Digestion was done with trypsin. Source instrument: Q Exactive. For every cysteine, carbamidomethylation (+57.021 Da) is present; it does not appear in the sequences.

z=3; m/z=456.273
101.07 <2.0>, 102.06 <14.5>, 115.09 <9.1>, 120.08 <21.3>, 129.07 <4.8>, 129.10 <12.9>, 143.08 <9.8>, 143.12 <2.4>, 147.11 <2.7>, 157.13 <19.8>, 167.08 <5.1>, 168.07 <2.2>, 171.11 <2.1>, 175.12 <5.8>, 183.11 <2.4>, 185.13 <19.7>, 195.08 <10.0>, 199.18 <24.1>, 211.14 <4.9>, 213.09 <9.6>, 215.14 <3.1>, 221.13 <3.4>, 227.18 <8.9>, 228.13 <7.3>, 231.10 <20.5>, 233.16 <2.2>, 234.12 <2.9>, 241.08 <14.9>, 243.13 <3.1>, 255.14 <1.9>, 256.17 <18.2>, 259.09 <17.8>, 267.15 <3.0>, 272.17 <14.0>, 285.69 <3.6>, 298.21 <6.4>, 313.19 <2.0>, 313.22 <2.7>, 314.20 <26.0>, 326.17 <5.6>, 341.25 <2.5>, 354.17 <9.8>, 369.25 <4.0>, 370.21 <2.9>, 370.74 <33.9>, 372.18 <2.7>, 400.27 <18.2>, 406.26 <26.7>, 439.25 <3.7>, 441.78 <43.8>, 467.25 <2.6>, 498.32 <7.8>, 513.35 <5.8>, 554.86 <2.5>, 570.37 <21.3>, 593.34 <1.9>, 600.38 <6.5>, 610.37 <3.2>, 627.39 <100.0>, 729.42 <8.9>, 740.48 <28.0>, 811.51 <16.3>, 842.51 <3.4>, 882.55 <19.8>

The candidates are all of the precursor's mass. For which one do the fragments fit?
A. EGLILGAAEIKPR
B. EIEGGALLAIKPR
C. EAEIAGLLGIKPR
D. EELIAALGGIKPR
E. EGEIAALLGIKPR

D (EELIAALGGIKPR). Ion types: b and y; matched: 4 for A, 7 for B, 6 for C, 18 for D and 6 for E.

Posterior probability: 99%
Interpreted peaks: 627.39 = y6 | 441.78 = y9^2 | 370.74 = y7^2 | 740.48 = y7 | 406.26 = y8^2 | 314.20 = y6^2 | 199.18 = internal LI-CO | 570.37 = y5 | 231.10 = a2 | 157.13 = internal IA-CO | 882.55 = y9 | 185.13 = internal IA | 256.17 = internal IAA | 400.27 = y3 | 259.09 = b2 | 811.51 = y8 | 241.08 = b2-H2O | 102.06 = a1 | 272.17 = y2 | 143.08 = internal AA | 354.17 = b3-H2O | 115.09 = internal AA-CO | 227.18 = internal LI | 498.32 = y10^2 | 228.13 = internal LGG | 298.21 = internal LIA | 513.35 = y4 | 175.12 = y1 | 369.25 = internal LIAA | 285.69 = y5^2 | 610.37 = y6-NH3 | 243.13 = internal EL | 215.14 = internal EL-CO | 372.18 = b3 | 467.25 = b4-H2O | 554.86 = y11^2 | 143.12 = internal LG-CO | 171.11 = internal LG | 313.19 = internal AALG | 255.14 = y2-NH3